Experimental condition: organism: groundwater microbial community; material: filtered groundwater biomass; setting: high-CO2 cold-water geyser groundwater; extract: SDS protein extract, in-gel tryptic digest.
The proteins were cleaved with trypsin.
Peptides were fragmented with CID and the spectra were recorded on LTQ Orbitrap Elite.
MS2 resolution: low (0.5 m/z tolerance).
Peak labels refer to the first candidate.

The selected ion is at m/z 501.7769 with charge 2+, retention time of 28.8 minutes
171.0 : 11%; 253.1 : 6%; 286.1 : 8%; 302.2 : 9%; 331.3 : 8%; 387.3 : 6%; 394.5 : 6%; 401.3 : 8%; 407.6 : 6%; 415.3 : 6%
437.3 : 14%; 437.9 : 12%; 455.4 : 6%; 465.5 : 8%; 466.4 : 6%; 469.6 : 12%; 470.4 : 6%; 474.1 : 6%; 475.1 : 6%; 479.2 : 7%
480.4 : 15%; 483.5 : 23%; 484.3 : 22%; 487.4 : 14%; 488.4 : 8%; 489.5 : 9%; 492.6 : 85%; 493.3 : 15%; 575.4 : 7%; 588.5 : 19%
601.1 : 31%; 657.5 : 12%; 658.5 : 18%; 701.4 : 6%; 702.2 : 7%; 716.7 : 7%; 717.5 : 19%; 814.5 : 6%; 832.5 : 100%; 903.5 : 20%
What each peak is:
mz,ion
171.0,b2
286.1,b3
331.3,y3
387.3,a4
415.3,b4
487.4,y5
492.6,precursor-H2O++
588.5,y6
717.5,y7
814.5,y8-H2O
832.5,y8
903.5,y9
Assignment: VADETGVLAK
Chance of being right: 0.99
PTMs: none | Monoisotopic mass: 1001.5393 Da | Share of listed intensity explained: 51% | Bond coverage: 6 of 9 | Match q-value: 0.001 | Observed mass: 1001.539 Da | Order taken from the database: G6-V7, L8-K10